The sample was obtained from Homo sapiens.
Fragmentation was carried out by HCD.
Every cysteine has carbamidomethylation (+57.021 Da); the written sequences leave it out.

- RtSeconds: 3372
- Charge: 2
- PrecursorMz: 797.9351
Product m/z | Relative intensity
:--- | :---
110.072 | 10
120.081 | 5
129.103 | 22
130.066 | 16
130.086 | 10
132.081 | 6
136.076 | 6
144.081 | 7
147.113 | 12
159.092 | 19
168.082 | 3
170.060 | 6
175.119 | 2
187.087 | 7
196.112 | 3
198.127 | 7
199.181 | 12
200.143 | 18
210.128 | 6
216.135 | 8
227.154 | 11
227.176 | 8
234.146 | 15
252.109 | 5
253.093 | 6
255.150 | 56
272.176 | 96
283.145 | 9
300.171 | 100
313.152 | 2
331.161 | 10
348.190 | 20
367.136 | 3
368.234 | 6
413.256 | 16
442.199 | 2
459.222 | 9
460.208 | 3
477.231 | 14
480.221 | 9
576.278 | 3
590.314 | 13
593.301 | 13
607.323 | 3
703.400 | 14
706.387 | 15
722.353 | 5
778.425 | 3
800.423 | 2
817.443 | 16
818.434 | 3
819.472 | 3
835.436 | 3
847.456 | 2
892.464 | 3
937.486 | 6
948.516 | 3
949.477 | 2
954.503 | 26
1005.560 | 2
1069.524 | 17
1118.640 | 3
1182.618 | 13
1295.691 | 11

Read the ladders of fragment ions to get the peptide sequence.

Neutral mass 1593.856 Da (precursor m/z 797.9351, 2+).

Reading the y ions from the C-terminus, with water plus a proton (19.018) as the start:
y1 147.113: +128.095 = K
y2 234.146: +87.033 = S
y3 348.190: +114.044 = N
y4 477.231: +129.041 = E
y5 590.314: +113.083 = L/I
y6 703.400: +113.086 = L/I
y7 817.443: +114.043 = N
y8 954.503: +137.060 = H
y9 1069.524: +115.021 = D
y10 1182.618: +113.094 = L/I
y11 1295.691: +113.073 = L/I
Difference between MH+ and the last y ion: 299.17 = possibly L/I + W

The b series is read from the N-terminus and starts from a proton (1.007):
b2 300.171: +299.164 = possibly L/I + W
b3 413.256: +113.085 = L/I
b? 778.425: +365.169 = an open gap
b? 892.464: +114.039 = N
b? 1005.560: +113.096 = L/I
b? 1118.640: +113.080 = L/I

That gives [299.164]LLDHNLLENSK; these steps do not settle the rest. Each L may be isoleucine.

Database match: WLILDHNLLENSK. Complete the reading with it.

299.164 Da is WL, whose residues add up to 299.163.
Whole peptide: calculated 1593.851 Da, measured 1593.856.

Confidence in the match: 99%
Peak annotations:
* 300.171 = b2
* 272.176 = a2
* 954.503 = y8
* 129.103 = y1-H2O
* 348.190 = y3
* 159.092 = immonium W
* 1069.524 = y9
* 413.256 = b3
* 817.443 = y7
* 234.146 = y2
* 477.231 = y4
* 703.400 = y6
* 1182.618 = y10
* 590.314 = y5
* 199.181 = internal LI-CO
* 147.113 = y1
* 1295.691 = y11
* 130.086 = y1-NH3
* 110.072 = immonium H
* 331.161 = y3-NH3
* 459.222 = y4-H2O
* 480.221 = internal LDHN
* 216.135 = y2-H2O
* 227.176 = internal LI
* 253.093 = internal DH
* 937.486 = y8-NH3
* 252.109 = internal HN
* 778.425 = b6
* 460.208 = y4-NH3
* 892.464 = b7
* 1118.640 = b9
* 367.136 = internal DHN
* 1005.560 = b8
* 800.423 = y7-NH3